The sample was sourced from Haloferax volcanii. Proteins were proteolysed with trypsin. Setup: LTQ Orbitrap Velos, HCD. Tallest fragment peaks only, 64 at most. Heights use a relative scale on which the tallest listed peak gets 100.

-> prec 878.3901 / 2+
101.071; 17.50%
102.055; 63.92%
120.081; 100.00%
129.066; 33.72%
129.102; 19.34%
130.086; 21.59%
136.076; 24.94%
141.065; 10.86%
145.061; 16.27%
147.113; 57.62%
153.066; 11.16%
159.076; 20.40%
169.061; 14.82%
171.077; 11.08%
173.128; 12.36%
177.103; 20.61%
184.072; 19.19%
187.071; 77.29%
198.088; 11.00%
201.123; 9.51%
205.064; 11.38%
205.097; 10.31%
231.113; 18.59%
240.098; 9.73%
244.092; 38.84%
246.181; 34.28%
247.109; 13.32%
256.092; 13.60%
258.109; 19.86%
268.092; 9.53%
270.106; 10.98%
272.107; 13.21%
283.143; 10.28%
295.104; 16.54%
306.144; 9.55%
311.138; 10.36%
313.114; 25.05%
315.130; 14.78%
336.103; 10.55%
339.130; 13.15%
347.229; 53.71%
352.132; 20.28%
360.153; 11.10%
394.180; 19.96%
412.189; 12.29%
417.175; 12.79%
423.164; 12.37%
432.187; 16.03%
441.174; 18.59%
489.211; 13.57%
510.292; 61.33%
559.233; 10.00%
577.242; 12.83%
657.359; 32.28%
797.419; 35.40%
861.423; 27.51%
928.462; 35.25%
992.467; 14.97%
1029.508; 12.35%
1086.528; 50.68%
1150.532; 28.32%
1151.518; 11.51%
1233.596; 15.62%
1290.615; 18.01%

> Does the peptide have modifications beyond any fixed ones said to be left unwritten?
Yes, oxidation on M12.

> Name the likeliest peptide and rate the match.
AGEGSGFGTMGM[+15.9949]FYTVK
Chance of being right: 0.95
Competing matches: AGEGSGFGTM[+15.9949]GMFYTVK [0.05]

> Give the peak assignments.
101.07 [a2], 102.06 [imm E], 120.08 [imm F], 129.07 [b2], 129.10 [y1-H2O], 130.09 [y1-NH3], 136.08 [imm Y], 147.11 [y1], 240.10 [b3-H2O], 244.09 [int(GEG)], 246.18 [y2], 258.11 [b3], 306.14 [int(FGT)], 315.13 [b4], 336.10 [int(MGM[+15.9949])], 347.23 [y3], 352.13 [int(GM[+15.9949]F)], 394.18 [int(FYT-H2O)], 412.19 [int(FYT)], 441.17 [b6-H2O], 510.29 [y4], 657.36 [y5], 797.42 [y7-CH4SO], 861.42 [y7], 928.46 [y8-CH4SO], 992.47 [y8], 1029.51 [y9-CH4SO], 1086.53 [y10-CH4SO], 1150.53 [y10], 1233.60 [y11-CH4SO], 1290.62 [y12-CH4SO]

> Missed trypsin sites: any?
Zero missed sites.

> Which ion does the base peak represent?
m/z 120.081 = imm F; the immonium ion of phenylalanine.